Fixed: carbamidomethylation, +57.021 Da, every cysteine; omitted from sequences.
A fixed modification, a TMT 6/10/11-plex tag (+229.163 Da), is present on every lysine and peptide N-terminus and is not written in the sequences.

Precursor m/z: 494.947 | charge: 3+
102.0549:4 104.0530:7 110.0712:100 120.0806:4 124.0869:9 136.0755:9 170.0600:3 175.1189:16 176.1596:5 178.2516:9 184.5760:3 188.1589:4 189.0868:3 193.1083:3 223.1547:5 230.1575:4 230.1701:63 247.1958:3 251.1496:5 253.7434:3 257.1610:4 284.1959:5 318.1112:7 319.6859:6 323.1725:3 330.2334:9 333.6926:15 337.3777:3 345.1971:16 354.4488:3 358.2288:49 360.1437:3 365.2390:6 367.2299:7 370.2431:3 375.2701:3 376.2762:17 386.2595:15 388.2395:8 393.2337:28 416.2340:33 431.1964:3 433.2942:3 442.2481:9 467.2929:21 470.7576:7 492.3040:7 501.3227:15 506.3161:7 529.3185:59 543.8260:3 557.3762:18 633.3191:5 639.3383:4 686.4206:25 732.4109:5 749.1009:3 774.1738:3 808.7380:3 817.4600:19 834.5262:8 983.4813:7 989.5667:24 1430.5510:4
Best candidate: DALHMEGLIVR, 0.99
Modifications: only the fixed ones
Molecular formula: C62[13C]4H112N17[15N]O18S
Explained intensity: 57%
From protein: Protein fem-1 homolog B (FEM1B, Q9UK73)
Protein positions: 322-332
Protein's organism: Homo sapiens
Measured neutral mass: 1481.819 Da
Order taken from the database: L8-V10
Assigned peaks: imm(E) (102.0549) | imm(M) (104.0530) | imm(H) (110.0712) | y1 (175.1189) | internal-LH-28 (223.1547) | tag ion (230.1701) | internal-LH (251.1496) | y2-17 (257.1610) | internal-GLI (284.1959) | internal-MEG (318.1112) | b4^2+ (333.6926) | b1 (345.1971) | y3-17 (370.2431) | a2 (388.2395) | b2 (416.2340) | internal-MEGL (431.1964) | a3 (501.3227) | b3 (529.3185) | y5 (557.3762) | y6 (686.4206) | y7 (817.4600) | b7 (983.4813)

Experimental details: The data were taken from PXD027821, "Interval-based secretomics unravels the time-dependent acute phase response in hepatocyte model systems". Organism(s): Homo sapiens. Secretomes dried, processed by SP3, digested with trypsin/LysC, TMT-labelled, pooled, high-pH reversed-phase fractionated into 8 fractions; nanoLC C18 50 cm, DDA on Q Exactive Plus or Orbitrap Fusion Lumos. Sample conditions: material: secretome (cell culture supernatant). Proteolytic enzyme: trypsin.